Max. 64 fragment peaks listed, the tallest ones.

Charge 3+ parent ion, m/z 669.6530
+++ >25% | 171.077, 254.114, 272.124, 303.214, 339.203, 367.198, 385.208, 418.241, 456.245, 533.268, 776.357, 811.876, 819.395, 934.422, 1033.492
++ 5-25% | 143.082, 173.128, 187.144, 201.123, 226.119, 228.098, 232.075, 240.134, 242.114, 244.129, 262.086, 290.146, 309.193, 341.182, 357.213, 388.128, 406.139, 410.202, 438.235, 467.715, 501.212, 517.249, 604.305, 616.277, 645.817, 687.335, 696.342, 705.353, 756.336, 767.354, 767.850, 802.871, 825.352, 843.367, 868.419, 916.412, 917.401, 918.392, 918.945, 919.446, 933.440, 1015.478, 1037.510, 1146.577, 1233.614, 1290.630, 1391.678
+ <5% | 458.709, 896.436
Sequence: AAQ[+0.9840]IASSPRTEDC[+57.0215]VGC[+57.0215]KR [0.65]; alternatively other [0.35]
Precursor neutral mass: 2005.937 Da
Assigned peaks: y2 at 303.21, y13^2 at 776.36, y14^2 at 811.88, y15^2 at 868.42, b2 at 143.08, b3 at 272.12, b4 at 385.21, b5 at 456.25, y13-H2O^2 at 767.35, y14-H2O^2 at 802.87, b3-H2O at 254.11, b4-H2O at 367.20, b5-H2O at 438.24, a3 at 244.13, a4 at 357.21, y13-H2O^2 iso1 at 767.85

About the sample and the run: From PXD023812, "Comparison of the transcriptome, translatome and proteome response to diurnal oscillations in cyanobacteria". organism=Synechocystis sp. PCC 6803 substr. GT-I. The study asks why oscillating transcription under day-night cycles does not translate into oscillating protein levels in cyanobacteria. Synechocystis sp. PCC 6803 was grown in a turbidostat photobioreactor under an artificial sinusoidal day-night light regime and sampled at five diurnal time points in duplicate. The runs are the shotgun proteomics layer of a transcriptome, translatome and proteome comparison. Experimental condition: strain: PCC 6803 substrain GT-I; material: cells; medium: BG-11; setting: turbidostat photobioreactor, artificial day-night light regime, 7% CO2. Digestion enzyme: trypsin. Tandem mass spectra were obtained on Q Exactive HF by means of HCD fragmentation.